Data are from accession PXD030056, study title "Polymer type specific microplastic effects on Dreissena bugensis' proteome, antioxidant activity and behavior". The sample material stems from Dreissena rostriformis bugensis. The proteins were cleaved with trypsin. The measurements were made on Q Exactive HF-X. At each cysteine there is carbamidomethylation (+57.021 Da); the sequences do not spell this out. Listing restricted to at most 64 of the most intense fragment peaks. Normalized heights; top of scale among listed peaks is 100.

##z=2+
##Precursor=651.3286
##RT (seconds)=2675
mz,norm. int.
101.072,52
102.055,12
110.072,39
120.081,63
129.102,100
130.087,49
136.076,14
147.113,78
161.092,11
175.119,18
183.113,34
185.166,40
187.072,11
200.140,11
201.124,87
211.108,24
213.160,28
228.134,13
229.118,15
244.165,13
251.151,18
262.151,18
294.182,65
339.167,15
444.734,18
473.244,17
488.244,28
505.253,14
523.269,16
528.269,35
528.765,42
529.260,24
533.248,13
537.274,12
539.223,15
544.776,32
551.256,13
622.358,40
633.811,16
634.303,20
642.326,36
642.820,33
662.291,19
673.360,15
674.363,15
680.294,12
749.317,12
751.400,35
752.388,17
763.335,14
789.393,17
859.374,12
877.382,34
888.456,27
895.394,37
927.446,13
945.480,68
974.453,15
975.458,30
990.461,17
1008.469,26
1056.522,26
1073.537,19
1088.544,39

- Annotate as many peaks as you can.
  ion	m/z
immonium Q	101.072
a1	102.055
immonium H	110.072
immonium F	120.081
y1-H2O	129.102
y1-NH3	130.087
y1	147.113
int(VQ-CO)	200.140
a2	201.124
b2-H2O	211.108
int(VQ)	228.134
b2	229.118
y2	294.182
b3-H2O	339.167
y7++	444.734
y8++	473.244
y9-H2O++	528.269
y9-NH3++	528.765
b5-H2O	533.248
y9++	537.274
b5	551.256
y5	622.358
prec-H2O++	642.326
prec-NH3++	642.820
b6-H2O	662.291
b6	680.294
b7-H2O	749.317
y6	751.400
b8-H2O	877.382
y7	888.456
b8	895.394
y8	945.480
b9-H2O	990.461
b9	1008.469
y9-NH3	1056.522
y9	1073.537

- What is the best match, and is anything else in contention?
  EVQGHESQLFK
Match confidence: 99%

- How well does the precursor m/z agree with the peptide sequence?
  theoretical_mz=651.3279; error=+1.1 ppm.

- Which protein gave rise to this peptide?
  Actin-modulator (DPMN_118095, A0A9D4JQT0, Dreissena polymorpha), residues 129 to 139.